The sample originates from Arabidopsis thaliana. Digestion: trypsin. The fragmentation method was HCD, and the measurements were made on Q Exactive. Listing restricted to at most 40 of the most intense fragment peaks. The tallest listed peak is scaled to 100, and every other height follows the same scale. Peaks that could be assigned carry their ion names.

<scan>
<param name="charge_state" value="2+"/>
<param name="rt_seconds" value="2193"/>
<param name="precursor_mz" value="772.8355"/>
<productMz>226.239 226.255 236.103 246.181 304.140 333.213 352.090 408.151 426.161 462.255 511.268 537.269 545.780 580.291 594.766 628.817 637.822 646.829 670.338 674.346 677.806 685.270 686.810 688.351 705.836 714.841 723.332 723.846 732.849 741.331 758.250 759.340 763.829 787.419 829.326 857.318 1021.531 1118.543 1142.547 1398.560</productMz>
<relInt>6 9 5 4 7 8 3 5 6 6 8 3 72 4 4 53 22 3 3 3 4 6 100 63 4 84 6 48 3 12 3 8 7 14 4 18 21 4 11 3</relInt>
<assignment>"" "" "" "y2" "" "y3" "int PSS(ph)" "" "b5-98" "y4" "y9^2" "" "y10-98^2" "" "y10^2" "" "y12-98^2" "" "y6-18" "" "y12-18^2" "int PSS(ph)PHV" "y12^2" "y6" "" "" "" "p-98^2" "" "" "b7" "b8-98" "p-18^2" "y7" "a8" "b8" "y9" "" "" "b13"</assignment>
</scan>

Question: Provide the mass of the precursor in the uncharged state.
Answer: Neutral mass: 1543.656 Da; formula: (m/z − 1.00728) × 2.

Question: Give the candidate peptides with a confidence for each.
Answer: GDPSS(ph)PHVPEESVK
Confidence: 99%